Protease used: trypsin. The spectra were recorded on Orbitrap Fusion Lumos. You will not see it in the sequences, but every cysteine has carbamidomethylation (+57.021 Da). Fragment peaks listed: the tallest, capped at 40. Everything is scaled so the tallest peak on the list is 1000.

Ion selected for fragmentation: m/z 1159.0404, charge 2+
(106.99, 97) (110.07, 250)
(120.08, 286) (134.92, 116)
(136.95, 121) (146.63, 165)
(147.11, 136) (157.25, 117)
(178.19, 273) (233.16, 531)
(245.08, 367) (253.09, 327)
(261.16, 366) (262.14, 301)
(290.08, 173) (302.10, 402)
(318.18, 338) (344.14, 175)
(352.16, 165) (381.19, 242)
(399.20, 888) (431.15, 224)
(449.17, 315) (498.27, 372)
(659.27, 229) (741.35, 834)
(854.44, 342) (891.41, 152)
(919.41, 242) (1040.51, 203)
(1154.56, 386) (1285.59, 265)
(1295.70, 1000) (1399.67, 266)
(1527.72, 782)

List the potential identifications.
IFGEDEVELMNWLNEVHDK
Conf.: 99%

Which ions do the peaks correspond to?
mz,ion
399.20,y3+
741.35,y6+
1527.72,y12+
233.16,a2+
302.10,internal GED
1154.56,y9+
498.27,y4+
245.08,internal ED
261.16,b2+
854.44,y7+
318.18,b3+
253.09,internal HD
449.17,internal FGED
262.14,y2+
120.08,imm F
1285.59,y10+
110.07,imm H
919.41,b8+
381.19,y3-H2O+
1040.51,y8+
344.14,internal DEV
891.41,a8+
147.11,y1+

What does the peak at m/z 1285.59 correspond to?
The signal at m/z 1285.59 is annotated y10+: the last 10 residues (MNWLNEVHDK), charge 1+.

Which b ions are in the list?
b2, b3 and b8.

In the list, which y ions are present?
y1, y2, y3, y4, y6, y7, y8, y9, y10 and y12.